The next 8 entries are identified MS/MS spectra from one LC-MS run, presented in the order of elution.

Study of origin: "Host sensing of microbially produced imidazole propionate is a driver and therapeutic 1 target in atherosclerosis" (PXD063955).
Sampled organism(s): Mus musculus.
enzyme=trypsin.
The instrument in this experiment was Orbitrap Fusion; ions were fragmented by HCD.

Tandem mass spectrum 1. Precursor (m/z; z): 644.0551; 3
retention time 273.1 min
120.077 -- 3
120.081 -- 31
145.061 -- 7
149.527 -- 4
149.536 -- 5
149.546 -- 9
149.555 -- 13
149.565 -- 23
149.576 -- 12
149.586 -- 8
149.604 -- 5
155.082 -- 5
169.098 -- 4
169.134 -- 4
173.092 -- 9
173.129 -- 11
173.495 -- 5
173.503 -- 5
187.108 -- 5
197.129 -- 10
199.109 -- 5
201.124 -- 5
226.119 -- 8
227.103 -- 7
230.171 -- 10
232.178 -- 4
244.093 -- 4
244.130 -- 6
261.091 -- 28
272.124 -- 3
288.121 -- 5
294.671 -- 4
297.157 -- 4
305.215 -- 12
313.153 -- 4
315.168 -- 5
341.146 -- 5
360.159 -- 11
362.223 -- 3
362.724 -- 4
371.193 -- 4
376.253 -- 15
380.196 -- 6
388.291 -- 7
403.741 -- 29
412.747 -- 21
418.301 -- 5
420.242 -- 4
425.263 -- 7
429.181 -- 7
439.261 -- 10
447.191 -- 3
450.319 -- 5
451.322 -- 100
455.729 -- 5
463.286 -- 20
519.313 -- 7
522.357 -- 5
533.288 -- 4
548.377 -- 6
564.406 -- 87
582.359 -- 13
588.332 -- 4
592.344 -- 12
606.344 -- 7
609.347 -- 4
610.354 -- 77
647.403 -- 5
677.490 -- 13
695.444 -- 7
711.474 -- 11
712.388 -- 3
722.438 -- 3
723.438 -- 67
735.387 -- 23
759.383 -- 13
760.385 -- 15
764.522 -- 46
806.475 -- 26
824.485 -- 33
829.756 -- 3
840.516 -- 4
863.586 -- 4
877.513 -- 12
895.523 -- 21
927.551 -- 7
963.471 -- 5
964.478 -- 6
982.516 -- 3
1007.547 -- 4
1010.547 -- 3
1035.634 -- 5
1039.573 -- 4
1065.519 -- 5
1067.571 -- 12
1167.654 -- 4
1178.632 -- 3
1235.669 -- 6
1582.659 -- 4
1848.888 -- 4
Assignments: y1 +K(tmtpro) 451.322 | y2 +L 564.406 | y3 +L 677.490 | y4 +S 764.522 | y5 +V 863.586 | y7 +N(deam)G 1035.634 | b1 +(tmtpro)-A 376.253 | b2 +S 463.286 | b3 +F 610.354 | b4 +I 723.438 | b5 +T 824.485 | b6 +A 895.523 | b7 +N(deam) 1010.547 | b8 +G 1067.571 | b3-H2O 592.344 | b5-H2O 806.475 | b6-H2O 877.513 | b10-H2O 1235.669 | a3 582.359 | a4 695.444 | a8 1039.573 | int TA-H2O 155.082 | int VS-H2O 169.098 | int TA 173.092 | int SL-CO 173.129 | int VS 187.108 | int SL 201.124 | int GVS-H2O 226.119 | int AN(deam)G 244.093 | int GVS 244.130 | int N(deam)GV 272.124 | int TAN(deam) 288.121 | F immonium 120.081 | cleaved tag 305.215
First choice: (tmtpro)-ASFITAN(deam)GVSLLK(tmtpro)
P(correct): 99%
Formula: C76[13C]14H150N16[15N]4O25
Error: +0.1 ppm
Residues the ladder does not order: none

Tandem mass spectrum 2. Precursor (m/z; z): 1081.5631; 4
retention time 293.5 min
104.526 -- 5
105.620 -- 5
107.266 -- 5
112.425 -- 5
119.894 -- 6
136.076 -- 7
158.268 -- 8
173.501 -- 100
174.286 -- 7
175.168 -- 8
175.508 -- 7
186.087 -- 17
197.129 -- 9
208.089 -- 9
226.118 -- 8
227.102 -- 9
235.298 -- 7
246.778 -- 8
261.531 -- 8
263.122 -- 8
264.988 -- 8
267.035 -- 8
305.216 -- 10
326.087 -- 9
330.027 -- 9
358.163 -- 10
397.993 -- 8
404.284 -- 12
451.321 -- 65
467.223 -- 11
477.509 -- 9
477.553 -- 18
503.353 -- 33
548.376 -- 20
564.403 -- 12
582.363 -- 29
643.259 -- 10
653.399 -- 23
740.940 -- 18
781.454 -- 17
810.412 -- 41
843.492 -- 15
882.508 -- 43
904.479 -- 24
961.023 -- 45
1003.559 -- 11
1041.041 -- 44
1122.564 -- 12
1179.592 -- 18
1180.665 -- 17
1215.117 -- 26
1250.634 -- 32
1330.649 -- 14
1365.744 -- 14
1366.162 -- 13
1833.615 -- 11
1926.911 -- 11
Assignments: y1 +K(tmtpro) 451.321 | y2 +M 582.363 | y3 +A 653.399 | y4 +Q 781.454 | y5 +T 882.508 | y8 +GQL 1180.665 | y10 +GQ 1365.744 | b1 +(tmtpro)-V 404.284 | b2 +V 503.353 | b5 +PEN 843.492 | b14++ 904.479 | b15++ +L 961.023 | b16++ +C(cam) 1041.041 | b17++ +Y 1122.564 | b18++ +N 1179.592 | b19++ +A 1215.117 | b20++ +A 1250.634 | b21++ +C(cam) 1330.649 | b22++ +A 1366.162 | int NA 186.087 | int VP 197.129 | int PE 227.102 | Y immonium 136.076 | cleaved tag 305.216
First choice: (tmtpro)-VVPENLGLQEGTHELC(cam)YNAAC(cam)ALIGQGQLTQAMK(tmtpro) with an M+1 precursor
P(correct): 99%
Formula: C174[13C]14H307N47[15N]4O58S3
Residues the ladder does not order: P3-N5, L6-E14, G25-Q26, G27-L29

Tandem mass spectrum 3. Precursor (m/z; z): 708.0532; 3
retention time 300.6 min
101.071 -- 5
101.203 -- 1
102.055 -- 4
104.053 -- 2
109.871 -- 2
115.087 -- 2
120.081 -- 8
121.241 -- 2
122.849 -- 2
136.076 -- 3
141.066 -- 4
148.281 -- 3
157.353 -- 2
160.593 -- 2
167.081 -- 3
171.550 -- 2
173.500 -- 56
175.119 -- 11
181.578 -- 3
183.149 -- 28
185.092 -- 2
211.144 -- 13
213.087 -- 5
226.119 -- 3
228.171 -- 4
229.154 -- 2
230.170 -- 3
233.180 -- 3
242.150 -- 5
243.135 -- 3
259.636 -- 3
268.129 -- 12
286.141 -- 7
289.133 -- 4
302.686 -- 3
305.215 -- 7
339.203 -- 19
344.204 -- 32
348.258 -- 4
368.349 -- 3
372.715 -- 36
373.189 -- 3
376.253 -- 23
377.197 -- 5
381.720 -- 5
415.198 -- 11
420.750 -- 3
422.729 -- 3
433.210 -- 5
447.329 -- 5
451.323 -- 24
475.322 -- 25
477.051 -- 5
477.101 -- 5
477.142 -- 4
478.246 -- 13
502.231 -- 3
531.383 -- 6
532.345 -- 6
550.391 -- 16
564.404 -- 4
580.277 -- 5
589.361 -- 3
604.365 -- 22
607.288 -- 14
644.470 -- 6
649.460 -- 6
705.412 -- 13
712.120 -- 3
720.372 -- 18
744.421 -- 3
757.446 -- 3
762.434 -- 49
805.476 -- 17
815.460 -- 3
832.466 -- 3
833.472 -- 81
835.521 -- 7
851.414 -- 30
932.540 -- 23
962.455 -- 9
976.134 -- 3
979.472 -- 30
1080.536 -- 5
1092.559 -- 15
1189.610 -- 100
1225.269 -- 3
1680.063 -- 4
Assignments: y1 +R 175.119 | y3 +AM 377.197 | y4 +T 478.246 | y5 +E 607.288 | y6 +L 720.372 | y7 +M 851.414 | y8 +Q 979.472 | y9 +L 1092.559 | y10 +P 1189.610 | b1 +(tmtpro)-A 376.253 | b2 +V 475.322 | b3 +E 604.365 | b4 +T 705.412 | b5 +G 762.434 | b6 +A 833.472 | b7 +V 932.540 | y2-NH3 289.133 | y8-NH3 962.455 | b5-H2O 744.421 | b6-H2O 815.460 | a1 348.258 | a2 447.329 | a6 805.476 | int PL-CO 183.149 | int PL 211.144 | int LQ 242.150 | int LE 243.135 | int PLQ 339.203 | int LQM 373.189 | int QMLE 502.231 | Q immonium 101.071 | E immonium 102.055 | M immonium 104.053 | cleaved tag 305.215
First choice: (tmtpro)-AVETGAVPLQMLETAMR with an M+1 precursor
P(correct): 99%
Formula: C85[13C]7H158N22[15N]2O28S2
Residues the ladder does not order: A15-M16

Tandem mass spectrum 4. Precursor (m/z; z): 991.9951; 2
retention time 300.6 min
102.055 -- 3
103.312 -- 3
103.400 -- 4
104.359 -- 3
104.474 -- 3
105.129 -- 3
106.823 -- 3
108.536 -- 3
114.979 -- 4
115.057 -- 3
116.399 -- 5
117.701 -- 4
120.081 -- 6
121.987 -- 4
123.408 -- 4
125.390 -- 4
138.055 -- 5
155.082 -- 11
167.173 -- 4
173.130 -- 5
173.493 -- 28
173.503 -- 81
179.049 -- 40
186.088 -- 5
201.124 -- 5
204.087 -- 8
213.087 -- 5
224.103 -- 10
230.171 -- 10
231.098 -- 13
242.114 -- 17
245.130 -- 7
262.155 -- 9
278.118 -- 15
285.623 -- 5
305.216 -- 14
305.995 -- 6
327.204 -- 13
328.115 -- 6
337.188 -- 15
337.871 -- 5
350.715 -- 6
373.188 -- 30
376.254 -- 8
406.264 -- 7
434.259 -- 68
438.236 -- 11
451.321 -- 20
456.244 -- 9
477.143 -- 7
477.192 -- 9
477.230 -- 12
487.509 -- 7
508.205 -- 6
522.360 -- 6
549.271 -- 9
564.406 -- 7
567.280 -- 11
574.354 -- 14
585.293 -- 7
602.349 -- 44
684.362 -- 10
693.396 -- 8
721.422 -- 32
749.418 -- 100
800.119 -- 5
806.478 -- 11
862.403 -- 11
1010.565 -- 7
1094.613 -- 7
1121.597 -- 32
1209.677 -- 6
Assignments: y1 +C(cam) 179.049 | y2 +V 278.118 | y4 +TE 508.205 | y8 862.403 | b1 +(tmtpro)-E 434.259 | b3 +PA 602.349 | b4 +F 749.418 | b7 +PFQ 1121.597 | a1 406.264 | a3 574.354 | a4 721.422 | int PGS-H2O 224.103 | int PGS 242.114 | int PFQ 373.188 | int PGSIT 456.244 | int PGSITE 585.293 | E immonium 102.055 | F immonium 120.081 | cleaved tag 305.216
First choice: (tmtpro)-EPAFPFQPGSITEVC(cam)
P(correct): 99%
Formula: C84[13C]7H136N18[15N]2O27S
Error: -1.2 ppm
Residues the ladder does not order: P2-A3, P5-Q7, P8-I11, T12-E13

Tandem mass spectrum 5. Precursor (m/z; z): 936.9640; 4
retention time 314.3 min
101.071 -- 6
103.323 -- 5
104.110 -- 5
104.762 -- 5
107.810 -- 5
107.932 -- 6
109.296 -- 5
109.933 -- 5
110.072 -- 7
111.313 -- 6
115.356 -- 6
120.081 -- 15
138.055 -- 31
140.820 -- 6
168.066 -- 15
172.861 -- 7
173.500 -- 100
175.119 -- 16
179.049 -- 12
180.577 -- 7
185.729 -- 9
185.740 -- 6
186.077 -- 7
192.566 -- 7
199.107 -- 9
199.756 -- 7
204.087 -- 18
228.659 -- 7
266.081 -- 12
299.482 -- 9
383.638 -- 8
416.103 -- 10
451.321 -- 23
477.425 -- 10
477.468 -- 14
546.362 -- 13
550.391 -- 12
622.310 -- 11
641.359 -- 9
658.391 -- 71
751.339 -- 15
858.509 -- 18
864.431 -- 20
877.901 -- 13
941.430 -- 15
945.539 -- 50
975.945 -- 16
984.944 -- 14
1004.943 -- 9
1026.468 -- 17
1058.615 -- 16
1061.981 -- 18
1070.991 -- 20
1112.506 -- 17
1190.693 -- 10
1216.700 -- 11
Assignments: y1 +R 175.119 | y6 658.391 | y8 +SI 858.509 | y9 +S 945.539 | y10 +L 1058.615 | y12 +GT 1216.700 | b3 +(tmtpro)-SDD 622.310 | b4 +E 751.339 | b5 +L 864.431 | b13++ 941.430 | b14++ +S 984.944 | b16++ +TA 1070.991 | y6-NH3 641.359 | b14-H2O++ 975.945 | b15-H2O++ 1026.468 | b16-H2O++ 1061.981 | b17-H2O++ 1112.506 | int PT 199.107 | Q immonium 101.071 | H immonium 110.072 | F immonium 120.081
First choice: (tmtpro)-SDDELLDDFFHDQSTATSQAGTLSSIPTALTR with an M+1 precursor
P(correct): 90%
Formula: C154[13C]7H252N40[15N]2O60
Residues the ladder does not order: S1-D3, L6-Q13, T15-A16, T17-A20, G21-T22, S25-I26, P27-T31

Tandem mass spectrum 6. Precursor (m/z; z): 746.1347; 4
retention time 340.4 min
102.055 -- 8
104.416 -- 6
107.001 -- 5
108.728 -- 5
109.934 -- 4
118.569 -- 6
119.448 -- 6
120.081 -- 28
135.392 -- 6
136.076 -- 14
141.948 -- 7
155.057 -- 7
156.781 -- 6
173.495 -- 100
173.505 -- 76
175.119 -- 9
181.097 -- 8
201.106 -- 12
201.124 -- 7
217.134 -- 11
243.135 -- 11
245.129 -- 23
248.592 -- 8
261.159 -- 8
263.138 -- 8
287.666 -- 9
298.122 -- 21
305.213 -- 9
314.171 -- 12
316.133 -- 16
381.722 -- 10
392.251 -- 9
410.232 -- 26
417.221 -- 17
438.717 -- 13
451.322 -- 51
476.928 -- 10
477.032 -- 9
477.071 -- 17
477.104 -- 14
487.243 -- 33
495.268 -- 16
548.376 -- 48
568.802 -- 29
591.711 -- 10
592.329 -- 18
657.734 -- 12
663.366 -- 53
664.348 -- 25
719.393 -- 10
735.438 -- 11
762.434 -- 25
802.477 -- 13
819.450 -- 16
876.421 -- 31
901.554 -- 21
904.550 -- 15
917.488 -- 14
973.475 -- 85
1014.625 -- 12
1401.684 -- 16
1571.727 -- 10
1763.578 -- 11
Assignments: y1 +R 175.119 | y5 664.348 | y7 +PD 876.421 | y7++ 438.717 | y8 +P 973.475 | y8++ 487.243 | y12 1401.684 | b3 +(tmtpro)-GTE 592.329 | b4 +A 663.366 | b5 +V 762.434 | b6 +G 819.450 | int PMS-H2O 298.122 | int LEA 314.171 | int PMS 316.133 | E immonium 102.055 | F immonium 120.081 | cleaved tag 305.213
First choice: (tmtpro)-GTEAVGSTFLEAIPMSLPPDVEFNR
P(correct): 90%
Formula: C127[13C]7H210N30[15N]2O42S
Error: -2.7 ppm
Residues the ladder does not order: G1-E3, S7-I13, P14-L17, P19-D20, V21-N24

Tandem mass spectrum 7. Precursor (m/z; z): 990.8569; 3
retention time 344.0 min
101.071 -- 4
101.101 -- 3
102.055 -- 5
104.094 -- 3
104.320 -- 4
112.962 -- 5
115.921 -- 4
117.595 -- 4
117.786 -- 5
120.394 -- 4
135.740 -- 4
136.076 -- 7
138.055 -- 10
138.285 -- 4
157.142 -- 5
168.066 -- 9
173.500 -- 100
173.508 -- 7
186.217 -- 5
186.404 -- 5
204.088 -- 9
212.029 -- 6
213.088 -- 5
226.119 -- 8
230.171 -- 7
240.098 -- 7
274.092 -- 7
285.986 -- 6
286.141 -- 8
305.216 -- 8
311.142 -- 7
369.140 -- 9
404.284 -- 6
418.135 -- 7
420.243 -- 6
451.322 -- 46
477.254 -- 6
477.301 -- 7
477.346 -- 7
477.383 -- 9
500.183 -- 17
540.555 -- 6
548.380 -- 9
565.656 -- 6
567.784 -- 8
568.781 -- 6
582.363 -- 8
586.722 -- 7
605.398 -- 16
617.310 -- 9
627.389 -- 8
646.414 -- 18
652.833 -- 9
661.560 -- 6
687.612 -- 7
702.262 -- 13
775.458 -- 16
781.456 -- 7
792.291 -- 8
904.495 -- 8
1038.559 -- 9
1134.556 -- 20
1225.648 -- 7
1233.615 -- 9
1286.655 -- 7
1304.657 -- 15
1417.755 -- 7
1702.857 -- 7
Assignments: y1 +K(tmtpro) 451.322 | y2 +M 582.363 | y4 +AQ 781.456 | y6 +QE 1038.559 | b1 +(tmtpro)-D 420.243 | b3 +LL 646.414 | b4 +E 775.458 | b5 +E 904.495 | b7 +DD 1134.556 | b8 +V 1233.615 | b9 +A 1304.657 | b10 +L 1417.755 | b9-H2O 1286.655 | int DVA 286.141 | Q immonium 101.071 | E immonium 102.055 | cleaved tag 305.216
First choice: (tmtpro)-DLLEEDDVALANVVMQEAQMK(tmtpro) with an M+1 precursor
P(correct): 95%
Formula: C115[13C]14H215N27[15N]4O43S2
Residues the ladder does not order: A11-M15, Q16-E17, A18-Q19

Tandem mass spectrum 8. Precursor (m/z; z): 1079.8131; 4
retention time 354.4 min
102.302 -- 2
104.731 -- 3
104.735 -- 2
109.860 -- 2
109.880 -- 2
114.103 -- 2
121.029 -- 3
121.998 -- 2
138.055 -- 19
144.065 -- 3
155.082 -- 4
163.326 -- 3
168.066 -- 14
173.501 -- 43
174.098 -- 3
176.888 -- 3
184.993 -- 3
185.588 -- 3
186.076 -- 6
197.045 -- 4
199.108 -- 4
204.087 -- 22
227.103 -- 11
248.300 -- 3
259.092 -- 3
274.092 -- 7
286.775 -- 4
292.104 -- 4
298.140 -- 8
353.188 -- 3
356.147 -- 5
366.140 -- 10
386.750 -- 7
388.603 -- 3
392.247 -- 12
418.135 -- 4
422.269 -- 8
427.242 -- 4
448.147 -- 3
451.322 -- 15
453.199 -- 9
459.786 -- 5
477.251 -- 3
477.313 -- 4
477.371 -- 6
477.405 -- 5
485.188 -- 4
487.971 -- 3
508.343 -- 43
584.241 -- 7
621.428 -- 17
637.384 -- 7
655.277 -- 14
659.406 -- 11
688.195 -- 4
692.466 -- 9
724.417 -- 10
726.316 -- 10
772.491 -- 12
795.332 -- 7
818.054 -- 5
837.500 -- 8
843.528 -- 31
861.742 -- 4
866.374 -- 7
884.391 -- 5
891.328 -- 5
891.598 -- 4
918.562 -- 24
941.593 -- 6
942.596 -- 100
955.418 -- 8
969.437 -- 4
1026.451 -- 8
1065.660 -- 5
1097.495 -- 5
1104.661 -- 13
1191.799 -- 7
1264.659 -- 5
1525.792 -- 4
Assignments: y1 +K(tmtpro) 451.322 | y2 +G 508.343 | y3 +I 621.428 | y4 +A 692.466 | y6 +PE 918.562 | y6++ 459.786 | y9 +GC(cam)E 1264.659 | b1 +(tmtpro)-S 392.247 | b4 +PGL 659.406 | b5 +L 772.491 | b6 +A 843.528 | b7 +V 942.596 | int PEA 298.140 | int PEE 356.147 | int PPEE 453.199 | int PEEE 485.188 | int PPEEM 584.241 | int PPEEMA 655.277
First choice: (tmtpro)-SPGLLAVPPEEMAASAAAAIVSPEEELDGC(cam)EPEAIGK(tmtpro) with an M+2 precursor
P(correct): 90%
Formula: C175[13C]14H307N41[15N]4O64S2
Residues the ladder does not order: P2-L4, P8-D28, G29-E31, P32-E33